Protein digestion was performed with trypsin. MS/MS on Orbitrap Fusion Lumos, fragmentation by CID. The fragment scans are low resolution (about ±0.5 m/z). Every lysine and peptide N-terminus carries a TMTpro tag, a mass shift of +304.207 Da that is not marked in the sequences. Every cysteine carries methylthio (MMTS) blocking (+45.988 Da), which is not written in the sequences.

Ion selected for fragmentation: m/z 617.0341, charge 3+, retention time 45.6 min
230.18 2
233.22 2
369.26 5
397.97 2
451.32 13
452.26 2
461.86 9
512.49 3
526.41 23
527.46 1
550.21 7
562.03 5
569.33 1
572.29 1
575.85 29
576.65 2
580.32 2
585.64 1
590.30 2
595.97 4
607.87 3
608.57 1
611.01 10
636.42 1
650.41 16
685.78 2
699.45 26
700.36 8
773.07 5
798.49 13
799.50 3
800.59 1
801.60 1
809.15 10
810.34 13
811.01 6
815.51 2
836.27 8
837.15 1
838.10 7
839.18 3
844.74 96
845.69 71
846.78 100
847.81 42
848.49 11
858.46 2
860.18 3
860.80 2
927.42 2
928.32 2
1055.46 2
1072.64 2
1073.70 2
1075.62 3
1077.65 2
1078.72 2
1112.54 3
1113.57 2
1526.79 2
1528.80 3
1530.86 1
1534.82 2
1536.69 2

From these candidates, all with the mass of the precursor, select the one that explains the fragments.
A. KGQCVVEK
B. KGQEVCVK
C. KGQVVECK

B fits best.

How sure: very high, 99%
Peaks accounted for:
451.32 y1
550.21 y2
699.45 y3
798.49 y4
927.42 y5
1112.54 y7
369.26 b1 2+
397.97 b2 2+
461.86 b3 2+
526.41 b4 2+
575.85 b5 2+
650.41 b6 2+
611.01 precursor-H2O 3+
452.26 y1 isotope
700.36 y3 isotope
799.50 y4 isotope
1113.57 y7 isotope